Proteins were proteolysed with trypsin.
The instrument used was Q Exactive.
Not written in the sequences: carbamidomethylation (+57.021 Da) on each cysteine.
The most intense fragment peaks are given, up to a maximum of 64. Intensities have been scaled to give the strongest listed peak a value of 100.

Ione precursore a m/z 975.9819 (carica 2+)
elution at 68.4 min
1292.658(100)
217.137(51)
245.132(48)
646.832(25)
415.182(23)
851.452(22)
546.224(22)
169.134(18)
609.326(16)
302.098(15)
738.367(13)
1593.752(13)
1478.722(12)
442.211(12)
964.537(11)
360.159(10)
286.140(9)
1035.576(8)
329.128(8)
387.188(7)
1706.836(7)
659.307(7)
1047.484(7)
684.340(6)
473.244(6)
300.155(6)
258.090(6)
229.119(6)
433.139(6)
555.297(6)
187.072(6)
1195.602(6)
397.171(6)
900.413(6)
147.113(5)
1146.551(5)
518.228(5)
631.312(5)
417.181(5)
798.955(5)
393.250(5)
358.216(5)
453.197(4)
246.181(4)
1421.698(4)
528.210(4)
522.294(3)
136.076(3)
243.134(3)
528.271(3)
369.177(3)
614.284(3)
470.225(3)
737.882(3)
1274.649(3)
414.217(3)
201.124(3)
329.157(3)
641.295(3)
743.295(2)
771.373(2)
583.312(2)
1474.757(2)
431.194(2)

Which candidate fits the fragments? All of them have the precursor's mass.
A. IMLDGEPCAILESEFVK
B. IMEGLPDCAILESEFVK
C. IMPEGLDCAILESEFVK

The answer is A.

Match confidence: secure, 99%
Ions assigned:
  147.113 y1
  187.072 GE internal
  201.124 LD-28 internal
  217.137 a2
  229.119 LD internal
  243.134 LE internal
  245.132 b2
  246.181 y2
  258.090 PC internal
  286.140 LDG internal
  302.098 DGE internal
  329.128 PCA internal
  358.216 b3
  360.159 MLD internal
  393.250 y3
  415.182 LDGE internal
  417.181 MLDG internal
  442.211 PCAI internal
  473.244 b4
  522.294 y4
  555.297 PCAIL internal
  609.326 y5
  631.312 a6
  641.295 b6-18
  646.832 y11^2
  659.307 b6
  684.340 PCAILE internal
  738.367 y6
  851.452 y7
  964.537 y8
  1035.576 y9
  1195.602 y10
  1274.649 y11-18
  1292.658 y11
  1421.698 y12
  1478.722 y13
  1593.752 y14
  1706.836 y15